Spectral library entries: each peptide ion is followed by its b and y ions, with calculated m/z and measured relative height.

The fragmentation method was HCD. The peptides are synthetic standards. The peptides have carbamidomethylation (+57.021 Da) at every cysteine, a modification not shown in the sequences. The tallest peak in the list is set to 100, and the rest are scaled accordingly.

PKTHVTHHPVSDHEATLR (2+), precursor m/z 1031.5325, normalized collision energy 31
<pre>
- 1124.569;100 y10
- 726.389;67 y6
- 938.495;60 b8
- 1261.628;47 y11
- 801.437;33 b7
- 1499.735;33 y13
- 563.330;27 b5
- 918.959;27 y16++
- 1336.676;27 b12
- 868.435;20 y15++
- 1398.687;20 y12
- 460.288;13 y4
- 664.378;13 b6
- 175.119;7 y1
- 464.262;7 b4
- 928.448;7 y8
</pre>